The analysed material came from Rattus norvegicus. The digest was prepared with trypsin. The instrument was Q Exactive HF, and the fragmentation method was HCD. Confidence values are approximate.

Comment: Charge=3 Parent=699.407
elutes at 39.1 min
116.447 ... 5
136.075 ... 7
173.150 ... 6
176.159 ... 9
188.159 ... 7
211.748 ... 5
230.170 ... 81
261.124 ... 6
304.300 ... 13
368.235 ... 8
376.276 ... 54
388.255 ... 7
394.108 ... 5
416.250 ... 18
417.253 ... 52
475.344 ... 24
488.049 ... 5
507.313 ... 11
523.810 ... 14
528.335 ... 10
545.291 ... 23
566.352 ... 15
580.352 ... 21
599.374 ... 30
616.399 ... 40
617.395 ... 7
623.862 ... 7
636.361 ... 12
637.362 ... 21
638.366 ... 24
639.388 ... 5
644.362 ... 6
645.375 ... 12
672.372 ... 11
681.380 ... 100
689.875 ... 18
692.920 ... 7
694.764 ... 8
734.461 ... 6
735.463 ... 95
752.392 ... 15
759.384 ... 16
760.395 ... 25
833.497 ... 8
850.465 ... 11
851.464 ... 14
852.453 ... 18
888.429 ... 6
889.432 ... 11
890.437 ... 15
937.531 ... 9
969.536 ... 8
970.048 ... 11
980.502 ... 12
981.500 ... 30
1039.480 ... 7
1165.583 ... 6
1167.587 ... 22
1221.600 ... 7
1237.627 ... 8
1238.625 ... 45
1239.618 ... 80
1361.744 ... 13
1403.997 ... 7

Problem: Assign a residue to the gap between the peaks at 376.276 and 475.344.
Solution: A gap of 99.068 fits valine (V), residue mass 99.068.

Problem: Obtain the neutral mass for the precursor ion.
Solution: It is 2095.199 Da, since (m/z − 1.00728) × 3 gives that value.

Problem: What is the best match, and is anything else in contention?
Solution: [TMT6plex]-K[TMT6plex]MDVGGLSDPYVK[TMT6plex]
Confidence: near certain, 99%
Alternative assignments: nothing close

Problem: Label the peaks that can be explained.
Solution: 136.075 imm Y, 230.170 cleaved tag, 368.235 y4^2+, 376.276 y1, 417.253 b3^2+, 475.344 y2, 523.810 b6^2+, 580.352 b7^2+, 623.862 b8^2+, 672.372 b9-H2O^2+, 681.380 b9^2+, 689.875 y11^2+, 735.463 y4, 833.497 b3, 852.453 b12-NH3^2+, 1361.744 b9
Probable second peptide in the scan: [TMT6plex]-WEVDEMK[TMT6plex] (2+, m/z 697.88): 507.313 y2, 545.291 b2, 636.361 y3, 644.362 b3, 759.384 b4, 888.429 b5